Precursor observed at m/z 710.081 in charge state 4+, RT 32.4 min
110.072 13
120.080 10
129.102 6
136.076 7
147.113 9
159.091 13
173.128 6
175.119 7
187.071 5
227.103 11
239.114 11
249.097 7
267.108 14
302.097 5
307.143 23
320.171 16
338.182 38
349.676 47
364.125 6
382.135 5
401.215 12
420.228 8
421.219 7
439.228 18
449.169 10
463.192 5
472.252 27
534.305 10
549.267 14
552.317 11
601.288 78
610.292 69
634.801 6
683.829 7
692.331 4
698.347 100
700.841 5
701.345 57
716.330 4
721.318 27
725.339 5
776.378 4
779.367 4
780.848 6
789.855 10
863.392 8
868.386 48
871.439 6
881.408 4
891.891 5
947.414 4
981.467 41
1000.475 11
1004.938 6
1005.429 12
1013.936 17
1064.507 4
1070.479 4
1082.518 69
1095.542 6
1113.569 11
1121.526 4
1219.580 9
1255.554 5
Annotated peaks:
| m/z | ion |
|---|---|
| 175.119 | y1 |
| 401.215 | y3 |
| 472.252 | y4 |
| 601.288 | y5 |
| 698.347 | y6 |
| 349.676 | y6^2 |
| 267.108 | b2 |
| 382.135 | b3 |
| 981.467 | b8 |
| 725.339 | b12^2 |
| 789.855 | b13^2 |
| 863.392 | b14^2 |
| 891.891 | b15^2 |
| 1013.936 | b17^2 |
| 1070.479 | b18^2 |
| 1219.580 | y21-H2O^2 |
| 249.097 | b2-H2O |
| 364.125 | b3-H2O |
| 463.192 | b4-H2O |
| 1121.526 | b10-H2O |
| 634.801 | b11-H2O^2 |
| 716.330 | b12-H2O^2 |
| 780.848 | b13-H2O^2 |
| 947.414 | b16-H2O^2 |
| 1004.938 | b17-H2O^2 |
| 1005.429 | b17-NH3^2 |
| 239.114 | a2 |
| 187.071 | int GE |
| 227.103 | int PE |
| 302.097 | int EDG |
| 449.169 | int FGED |
| 110.072 | imm. H |
| 120.080 | imm. F |
| 136.076 | imm. Y |
Matches: {"EHDVKKEDGTFYEFGEDIPEAPER": "fairly high"}
Modified residues: none
Monoisotopic mass: 2836.2828 Da
Intensity explained: 50%
Bond coverage: 13 of 23
Protein: Asparagine--tRNA ligase, cytoplasmic (NARS1, O43776)
Position in protein: 402-425
Taxon: Homo sapiens
Order not fixed by the main ion series: E1-H2, V4-D8, G9-Y12, E16-D17, P22-E23

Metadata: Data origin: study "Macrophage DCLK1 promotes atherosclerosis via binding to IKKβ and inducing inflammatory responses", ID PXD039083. Sample source (organism): Homo sapiens. Experimental condition: strain: HEK293T; material: cell lysate immunoprecipitate; genotype: Flag-DCLK1 overexpression; extract: co-immunoprecipitation. Proteins were cut into peptides with trypsin. The instrument was Q Exactive Plus, and the fragmentation method was HCD.